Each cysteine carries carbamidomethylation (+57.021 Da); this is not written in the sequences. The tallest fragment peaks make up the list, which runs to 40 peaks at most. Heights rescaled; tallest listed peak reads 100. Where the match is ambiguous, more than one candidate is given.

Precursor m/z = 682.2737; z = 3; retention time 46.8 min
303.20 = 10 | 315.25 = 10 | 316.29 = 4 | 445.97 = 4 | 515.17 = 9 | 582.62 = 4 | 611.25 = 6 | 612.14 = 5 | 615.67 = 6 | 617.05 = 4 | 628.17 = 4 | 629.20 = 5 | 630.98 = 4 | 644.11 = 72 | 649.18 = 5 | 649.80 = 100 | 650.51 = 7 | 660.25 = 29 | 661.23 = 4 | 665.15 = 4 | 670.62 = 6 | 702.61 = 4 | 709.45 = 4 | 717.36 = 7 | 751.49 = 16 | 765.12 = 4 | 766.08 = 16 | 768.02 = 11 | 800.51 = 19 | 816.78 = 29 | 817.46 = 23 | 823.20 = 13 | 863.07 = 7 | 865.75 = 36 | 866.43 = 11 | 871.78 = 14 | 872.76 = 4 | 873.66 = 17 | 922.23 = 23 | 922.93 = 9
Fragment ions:
* 303.20 = y2+
* 644.11 = y5+
* 660.25 = y10++
* 800.51 = y12++
* 865.75 = y13++
* 922.23 = y14++
* 315.25 = b3+
* 766.08 = b12++
* 871.78 = b14++
* 611.25 = y10-H3PO4++
* 751.49 = y12-H3PO4++
* 816.78 = y13-H3PO4++
* 873.66 = y14-H3PO4++
* 628.17 = b6-H3PO4+
* 823.20 = b14-H3PO4++
* 515.17 = y4+ or b5-H3PO4+
* 649.80 = prec-H3PO4+++
Peptide call: NSLMS(+79.97)LS(+79.97)EEHLEPDQR [confident]
Modifications: phosphorylation on S5 and phosphorylation on S7
Chemical formula: C77H127N23O36P2S
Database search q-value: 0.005
Protein match: A-kinase anchor protein 13 (Akap13, E9Q394)
Location: 1607-1622
Protein's organism: Mus musculus
Order not fixed by the main ion series: N1-S2, S5-L6, S7-L11, P13-D14, Q15-R16

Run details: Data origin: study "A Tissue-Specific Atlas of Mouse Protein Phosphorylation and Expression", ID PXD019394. Material from Mus musculus was analysed. The sample: run type: fraction series; material: testis; extract: phosphopeptides, SCX-IMAC enrichment; fraction: 4. The digesting enzyme was trypsin. The instrument in this experiment was LTQ Orbitrap; ions were fragmented by CID. Fragments were measured at unit resolution, so match them within 0.5 m/z.